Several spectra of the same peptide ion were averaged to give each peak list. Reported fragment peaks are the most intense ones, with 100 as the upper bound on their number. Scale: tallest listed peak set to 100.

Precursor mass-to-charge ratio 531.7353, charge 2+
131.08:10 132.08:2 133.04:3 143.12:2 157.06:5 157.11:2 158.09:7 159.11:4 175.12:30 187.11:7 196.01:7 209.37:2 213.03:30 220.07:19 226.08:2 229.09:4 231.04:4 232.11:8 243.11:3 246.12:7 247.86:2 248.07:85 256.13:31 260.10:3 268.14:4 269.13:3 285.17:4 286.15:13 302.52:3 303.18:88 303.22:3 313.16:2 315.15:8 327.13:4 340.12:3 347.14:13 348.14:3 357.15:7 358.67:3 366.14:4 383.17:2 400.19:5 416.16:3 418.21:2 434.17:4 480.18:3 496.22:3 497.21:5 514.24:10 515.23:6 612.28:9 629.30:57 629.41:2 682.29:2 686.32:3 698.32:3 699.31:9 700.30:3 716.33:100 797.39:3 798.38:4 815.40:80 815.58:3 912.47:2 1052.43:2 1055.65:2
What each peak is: 175.12 -> y(1) +R; 303.18 -> y(2) +Q; 418.21 -> y(3) +D; 629.30 -> y(5) +PN; 315.15 -> y(5)++; 716.33 -> y(6) +S; 358.67 -> y(6)++; 815.40 -> y(7) +V; 248.07 -> b(2) +SC[Carbamidomethyl]; 347.14 -> b(3) +V; 434.17 -> b(4) +S; 157.11 -> y(1)-H2O; 158.09 -> y(1)-NH3; 285.17 -> y(2)-H2O; 286.15 -> y(2)-NH3; 400.19 -> y(3)-H2O; 514.24 -> y(4)-H2O; 612.28 -> y(5)-NH3; 698.32 -> y(6)-H2O; 699.31 -> y(6)-NH3; 797.39 -> y(7)-H2O; 416.16 -> b(4)-H2O; 220.07 -> a(2); 159.11 -> int. VS-CO; 187.11 -> int. VS; 232.11 -> int. C[Carbamidomethyl]V-CO; 260.10 -> int. C[Carbamidomethyl]V; 327.13 -> int. PND; 133.04 -> imm(C(cam)); 348.14 -> b(3) iso1; 798.38 -> y(7)-H2O iso1
Putative peptide: SC[Carbamidomethyl]VSPNDQR (99%)
Modified residues: carbamidomethylation on C2 | Intensity explained: 77% | Bond coverage: 6 of 8 | From protein: Putative dehydratase subunit YjiM (yjiM, P39384) | Location: 303-311 | Residues whose order the peaks leave open: S1-C2, P5-N6

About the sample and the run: Derived from Escherichia coli. These are HCD spectra.